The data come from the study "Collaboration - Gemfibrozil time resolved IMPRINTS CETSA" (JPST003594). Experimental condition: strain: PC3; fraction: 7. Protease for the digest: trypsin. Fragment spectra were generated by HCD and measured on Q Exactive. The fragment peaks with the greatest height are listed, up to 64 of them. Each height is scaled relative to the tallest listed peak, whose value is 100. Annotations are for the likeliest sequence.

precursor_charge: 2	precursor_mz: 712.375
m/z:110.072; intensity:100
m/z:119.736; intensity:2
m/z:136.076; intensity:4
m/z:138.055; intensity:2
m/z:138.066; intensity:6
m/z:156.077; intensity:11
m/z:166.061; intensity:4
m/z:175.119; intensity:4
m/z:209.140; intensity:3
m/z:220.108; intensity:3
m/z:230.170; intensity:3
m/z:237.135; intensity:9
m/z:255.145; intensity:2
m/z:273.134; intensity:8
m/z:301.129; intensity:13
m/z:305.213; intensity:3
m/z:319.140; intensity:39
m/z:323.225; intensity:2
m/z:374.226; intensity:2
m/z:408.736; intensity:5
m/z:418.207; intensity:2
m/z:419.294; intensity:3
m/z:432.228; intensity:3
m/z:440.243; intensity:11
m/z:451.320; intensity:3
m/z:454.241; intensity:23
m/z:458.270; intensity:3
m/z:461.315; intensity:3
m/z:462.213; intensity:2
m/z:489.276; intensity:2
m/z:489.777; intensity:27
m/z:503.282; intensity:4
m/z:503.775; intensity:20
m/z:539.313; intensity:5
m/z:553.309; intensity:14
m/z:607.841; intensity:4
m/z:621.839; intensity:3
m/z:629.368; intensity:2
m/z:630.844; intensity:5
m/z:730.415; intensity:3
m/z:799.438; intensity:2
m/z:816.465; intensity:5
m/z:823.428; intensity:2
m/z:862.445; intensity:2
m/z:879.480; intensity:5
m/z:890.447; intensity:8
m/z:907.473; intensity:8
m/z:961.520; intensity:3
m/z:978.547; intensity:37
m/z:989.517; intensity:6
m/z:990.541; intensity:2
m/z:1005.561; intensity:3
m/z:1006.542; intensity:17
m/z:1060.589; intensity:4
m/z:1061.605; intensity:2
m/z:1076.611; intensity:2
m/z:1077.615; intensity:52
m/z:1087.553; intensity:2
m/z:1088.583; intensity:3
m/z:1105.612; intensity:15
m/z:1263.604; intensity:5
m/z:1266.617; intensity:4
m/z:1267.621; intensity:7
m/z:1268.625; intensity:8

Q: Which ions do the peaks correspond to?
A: 319.140: y2 +HY, 418.207: y3 +V, 461.315: b1 +(+304.21)-R, 374.226: b4^2 +GQT, 907.473: b5 +C(+57.02), 454.241: b5^2, 1006.542: b6 +V, 503.775: b6^2, 1105.612: b7 +V, 553.309: b7^2, 621.839: b8^2 +H, 301.129: y2-H2O, 629.368: b3-NH3, 730.415: b4-NH3, 890.447: b5-NH3, 989.517: b6-NH3, 1088.583: b7-NH3, 879.480: a5, 978.547: a6, 1077.615: a7, 209.140: int VH-CO, 237.135: int VH, 110.072: immonium H, 136.076: immonium Y, 305.213: whole tag

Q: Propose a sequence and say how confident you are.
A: (+304.21)-RGQTC(+57.02)VVHY 99%

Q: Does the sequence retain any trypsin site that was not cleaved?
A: The peptide has 1, after R1.

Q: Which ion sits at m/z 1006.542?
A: The ion at m/z 1006.542 is b6, corresponding to the first 6 residues (RGQTCV), charge 1+.